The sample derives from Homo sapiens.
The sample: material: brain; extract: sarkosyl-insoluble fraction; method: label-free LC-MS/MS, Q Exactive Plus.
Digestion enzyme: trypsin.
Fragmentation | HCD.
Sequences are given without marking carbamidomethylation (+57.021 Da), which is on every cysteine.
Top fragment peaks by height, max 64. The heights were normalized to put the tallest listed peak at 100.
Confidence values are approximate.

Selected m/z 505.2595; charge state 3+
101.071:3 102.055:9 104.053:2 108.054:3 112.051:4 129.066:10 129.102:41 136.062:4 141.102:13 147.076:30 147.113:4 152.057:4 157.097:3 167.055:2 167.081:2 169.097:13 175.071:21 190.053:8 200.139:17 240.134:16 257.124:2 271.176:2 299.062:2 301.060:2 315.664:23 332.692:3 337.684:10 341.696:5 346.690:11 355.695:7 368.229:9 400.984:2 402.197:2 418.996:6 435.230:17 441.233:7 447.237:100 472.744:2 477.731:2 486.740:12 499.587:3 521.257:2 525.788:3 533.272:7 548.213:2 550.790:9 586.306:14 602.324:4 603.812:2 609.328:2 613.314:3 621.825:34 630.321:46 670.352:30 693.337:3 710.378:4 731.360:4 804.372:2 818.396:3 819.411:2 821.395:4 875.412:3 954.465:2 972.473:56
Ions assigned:
- 141.102: internal PA-CO
- 147.076: a2
- 169.097: internal PA
- 175.071: b2
- 200.139: internal AK
- 240.134: internal PAA
- 271.176: internal AAK
- 315.664: y6++
- 368.229: internal PAAK
- 447.237: y14+++
- 477.731: y10-H2O++
- 486.740: y10++
- 499.587: precursor-NH3+++
- 533.272: y5
- 550.790: y11++
- 586.306: y12++
- 603.812: b13-H2O++
- 613.314: y13-NH3++
- 621.825: y13++
- 630.321: y6
- 670.352: y14++
- 731.360: y7
- 818.396: y8
- 875.412: y9
- 954.465: y10-H2O
- 972.473: y10
Peptide: SSPAAKPGSTPSRPSS
ID confidence: almost certain
Modified residues: none | Molecular formula: C62H104N20O24 | Calculated monoisotopic mass: 1512.7532 Da | Intensity explained: 70% | Cleavages seen: 10 of 15 | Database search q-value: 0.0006 | Protein: Microtubule-associated protein RP/EB family member 2 (MAPRE2, Q15555) | Position in protein: 208-223 | Organism: Homo sapiens | Residues whose order the peaks leave open: S12-S16